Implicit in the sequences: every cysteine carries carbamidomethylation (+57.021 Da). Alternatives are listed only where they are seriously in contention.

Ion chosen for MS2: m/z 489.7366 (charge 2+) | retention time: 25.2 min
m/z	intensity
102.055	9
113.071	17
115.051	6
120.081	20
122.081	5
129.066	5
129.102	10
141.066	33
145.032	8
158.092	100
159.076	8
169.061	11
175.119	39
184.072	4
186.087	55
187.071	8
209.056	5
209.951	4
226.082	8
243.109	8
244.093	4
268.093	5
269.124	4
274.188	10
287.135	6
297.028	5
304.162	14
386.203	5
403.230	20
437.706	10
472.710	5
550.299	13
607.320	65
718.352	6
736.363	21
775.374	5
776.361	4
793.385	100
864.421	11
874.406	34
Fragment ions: 102.055 is imm E, 120.081 is imm F, 129.066 is internal-AG, 158.092 is a2, 159.076 is internal-GE-CO, 169.061 is b2-NH3, 175.119 is y1, 186.087 is b2, 187.071 is internal-GE, 226.082 is b3-NH3, 243.109 is b3, 244.093 is internal-GEG, 287.135 is y2-NH3, 304.162 is y2, 386.203 is y3-NH3, 403.230 is y3, 550.299 is y4, 607.320 is y5, 718.352 is y6-H2O, 736.363 is y6, 775.374 is y7-H2O, 776.361 is y7-NH3, 793.385 is y7, 864.421 is y8
Candidates, best first:
  NAGEGFVER | 99%
PTMs: none
Elemental formula: C41H63N13O15
Precursor mass error: +2.0 ppm
Explained intensity: 77%
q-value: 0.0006
Order not fixed by the main ion series: none

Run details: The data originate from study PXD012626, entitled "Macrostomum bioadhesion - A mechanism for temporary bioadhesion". The sample comes from Macrostomum lignano. Proteolysis was carried out with trypsin. Note that the data were acquired on Q Exactive with HCD fragmentation.